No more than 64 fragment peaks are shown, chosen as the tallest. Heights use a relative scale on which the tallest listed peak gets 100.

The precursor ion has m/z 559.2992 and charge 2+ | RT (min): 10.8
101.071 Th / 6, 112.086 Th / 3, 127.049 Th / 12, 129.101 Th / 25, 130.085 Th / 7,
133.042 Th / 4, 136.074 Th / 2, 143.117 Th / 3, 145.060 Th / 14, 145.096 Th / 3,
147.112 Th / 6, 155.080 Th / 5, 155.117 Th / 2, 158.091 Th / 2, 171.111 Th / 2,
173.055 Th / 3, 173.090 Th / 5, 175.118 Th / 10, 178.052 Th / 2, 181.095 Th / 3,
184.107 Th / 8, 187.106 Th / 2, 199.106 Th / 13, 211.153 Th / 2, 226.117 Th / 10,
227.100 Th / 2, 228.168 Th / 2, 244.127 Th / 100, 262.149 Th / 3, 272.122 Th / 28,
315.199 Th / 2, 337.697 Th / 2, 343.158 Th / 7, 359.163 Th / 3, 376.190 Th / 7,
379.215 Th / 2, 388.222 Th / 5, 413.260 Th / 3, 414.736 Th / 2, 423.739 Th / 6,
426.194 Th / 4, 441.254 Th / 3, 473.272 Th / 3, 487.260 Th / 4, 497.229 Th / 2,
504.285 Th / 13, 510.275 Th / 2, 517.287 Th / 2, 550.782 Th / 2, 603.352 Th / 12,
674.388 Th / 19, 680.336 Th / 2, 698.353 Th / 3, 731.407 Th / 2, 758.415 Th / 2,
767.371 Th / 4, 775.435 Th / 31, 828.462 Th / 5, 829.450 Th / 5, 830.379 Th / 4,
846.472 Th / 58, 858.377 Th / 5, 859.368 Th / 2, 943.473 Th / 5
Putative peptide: (cam)-DVATAVKNSR [75%]; alternatively D(cam)VATAVKNSR [10%]
The site of the modification is ambiguous.
Protein match: Small ribosomal subunit protein bS18A (rpsR1, P66470); Residues: 57-66; Protein's organism: Streptomyces coelicolor; Precursor neutral mass: 1116.584 Da
Peak assignments (best match):
- a2, 244.13
- y8, 846.47
- y7, 775.44
- b2, 272.12
- y6, 674.39
- a1, 145.06
- y4, 504.29
- y5, 603.35
- y1, 175.12
- b3, 343.16
- y3, 376.19
- y8^2, 423.74
- y7^2, 388.22
- y8-H2O, 828.46
- b9, 943.47
- y8-NH3, 829.45
- AT internal, 173.09
- AT-H2O internal, 155.08
- b4-H2O, 426.19
- y4-NH3, 487.26
- AT-CO internal, 145.10
- y2, 262.15
- b1, 173.06
- y3-NH3, 359.16
- Imm-R-NH3, 112.09
- VA-CO internal, 143.12
- y9^2, 473.27
- b5-H2O, 497.23
- y7-H2O^2, 379.22
- y7-NH3, 758.42
- VA internal, 171.11
- y8-H2O^2, 414.74
- VK internal, 228.17
- y6^2, 337.70
- y1-NH3, 158.09
- parent-NH3^2, 550.78

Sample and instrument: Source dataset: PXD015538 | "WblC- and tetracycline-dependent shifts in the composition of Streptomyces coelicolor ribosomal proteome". Derived from Streptomyces coelicolor A3(2). Recorded for this sample: strain: A3(2); material: 70S ribosome fraction; genotype: wild type; treatment: untreated. The proteins underwent trypsin digestion. Acquisition: HCD on Q Exactive.